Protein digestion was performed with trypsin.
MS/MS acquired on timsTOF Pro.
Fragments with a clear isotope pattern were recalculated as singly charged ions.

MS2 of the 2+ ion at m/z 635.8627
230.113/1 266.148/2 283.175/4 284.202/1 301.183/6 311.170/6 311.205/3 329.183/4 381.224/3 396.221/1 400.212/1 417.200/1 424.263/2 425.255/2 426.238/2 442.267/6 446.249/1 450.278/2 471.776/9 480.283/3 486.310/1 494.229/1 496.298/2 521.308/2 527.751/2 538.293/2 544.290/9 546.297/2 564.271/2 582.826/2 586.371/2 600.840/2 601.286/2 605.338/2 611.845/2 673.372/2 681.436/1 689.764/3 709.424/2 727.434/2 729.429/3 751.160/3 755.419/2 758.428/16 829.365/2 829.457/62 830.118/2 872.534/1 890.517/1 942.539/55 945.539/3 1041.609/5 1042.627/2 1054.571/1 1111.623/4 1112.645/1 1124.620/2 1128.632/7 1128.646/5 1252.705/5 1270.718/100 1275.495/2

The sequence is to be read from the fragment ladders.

Since the precursor at m/z 635.8627 has charge 2+, its neutral mass is 1269.711 Da.

Here is the y series, read from the C-terminus and starting from water plus a proton (19.018):
y ion 381.224: +362.206 = an unread stretch
y ion 544.290: +163.066 = Y
y ion 758.428: +214.138 = a gap (could be L/I + T, in either order)
y ion 829.457: +71.029 = A
y ion 942.539: +113.082 = L/I
y ion 1041.609: +99.070 = V
y ion 1128.646: +87.037 = S
From the final y ion to the full peptide (MH+): 142.07 = a gap consistent with A + A

The b series goes from the N-terminus, and its starting value is a proton (1.007):
b ion 230.113: +229.106 = a gap (could be Q + T, in either order)
b ion 329.183: +99.070 = V
b ion 442.267: +113.084 = L/I
b ion 727.434: +285.167 = a gap (could be V + W, in either order)
b ion 1124.620: +397.186 = an unread stretch
Remainder from the last b ion to MH+ minus water: 128.09 = K

The complement of y 381.224 lies 234.12 from b 1124.620: a gap (could be A + Y, or F + S, or H + P, in either order)

Combined: <142.07>SVLA<214.138>Y<234.12>K. These steps give only the mass of each gap. Any L could be I.

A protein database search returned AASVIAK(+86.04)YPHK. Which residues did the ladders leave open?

AA weighs 142.074, for the gap of 142.07.
K(+86.04) weighs 214.132, for the gap of 214.138.
PH weighs 234.112, for the gap of 234.12.
Its calculated mass is 1269.708 Da, and the precursor gives 1269.711.

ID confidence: 0.90
What each peak is:
381.224 → y3
544.290 → y4
758.428 → y5
829.457 → y6
942.539 → y7
471.776 → y7^2
1041.609 → y8
521.308 → y8^2
1128.646 → y9
230.113 → b3
329.183 → b4
442.267 → b5
727.434 → b7
1124.620 → b10
1111.623 → y9-17
311.170 → b4-18
424.263 → b5-18
709.424 → b7-18
1270.718 → precursor
546.297 → int. AK(+86.04)YP